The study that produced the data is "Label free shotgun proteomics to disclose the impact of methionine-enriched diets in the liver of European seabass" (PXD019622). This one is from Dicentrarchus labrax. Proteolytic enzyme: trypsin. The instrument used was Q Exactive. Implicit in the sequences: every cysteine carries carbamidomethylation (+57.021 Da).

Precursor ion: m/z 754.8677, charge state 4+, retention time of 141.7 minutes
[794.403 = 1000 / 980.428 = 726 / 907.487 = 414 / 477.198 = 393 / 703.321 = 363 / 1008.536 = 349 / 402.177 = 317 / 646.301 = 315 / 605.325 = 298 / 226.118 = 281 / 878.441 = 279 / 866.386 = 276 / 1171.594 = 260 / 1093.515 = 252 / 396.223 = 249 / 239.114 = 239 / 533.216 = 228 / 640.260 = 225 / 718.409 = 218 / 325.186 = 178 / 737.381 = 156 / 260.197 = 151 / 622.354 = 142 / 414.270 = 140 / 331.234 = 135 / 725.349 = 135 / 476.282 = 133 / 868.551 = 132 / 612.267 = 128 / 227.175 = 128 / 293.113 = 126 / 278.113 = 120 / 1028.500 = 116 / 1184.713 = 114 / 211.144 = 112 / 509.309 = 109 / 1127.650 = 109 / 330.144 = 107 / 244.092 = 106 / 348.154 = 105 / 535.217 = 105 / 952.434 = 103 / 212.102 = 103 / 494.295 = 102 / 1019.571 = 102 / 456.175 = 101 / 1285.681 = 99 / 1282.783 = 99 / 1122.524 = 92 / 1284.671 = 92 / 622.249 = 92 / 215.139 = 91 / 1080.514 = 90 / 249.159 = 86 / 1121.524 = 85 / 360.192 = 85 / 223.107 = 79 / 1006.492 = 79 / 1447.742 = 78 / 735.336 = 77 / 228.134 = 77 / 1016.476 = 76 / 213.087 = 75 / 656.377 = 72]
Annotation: 260.197 (y2), 331.234 (y3), 494.295 (y4), 622.354 (y5), 737.381 (y6), 794.403 (y7), 907.487 (y8), 1008.536 (y9), 1171.594 (y10), 1284.671 (y11), 1447.742 (y12), 239.114 (b2), 402.177 (b3), 533.216 (b4), 646.301 (b5), 703.321 (b6), 866.386 (b7), 980.428 (b8), 1093.515 (b9), 476.282 (y4-H2O), 605.325 (y5-NH3), 360.192 (y6-H2O^2+), 952.434 (a8), 211.144 (int LP), 215.139 (int TL), 228.134 (int NL), 244.092 (int DQ), 278.113 (int YN), 293.113 (int YE), 325.186 (int NLP), 330.144 (int PSY-H2O), 348.154 (int PSY), 456.175 (int YEY), 477.198 (int PSYE), 640.260 (int PSYEY), 1285.681 (y11 isotope)
Peptide call: THYMIGYNLPSYEYLYTLGDQYALK
Posterior probability: 99%
Also possible: -
Mods: none
Calculated monoisotopic mass: 3015.4364 Da
Precursor mass error: +1.7 ppm
Cleavages seen: 19 of 24
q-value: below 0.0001
Protein: Dolichyl-diphosphooligosaccharide--protein glycosyltransferase subunit 1 (rpn1, A0A8C4HS16)
Location: 325-349
Order not fixed by the main ion series: T1-H2, P10-E13, L24-K25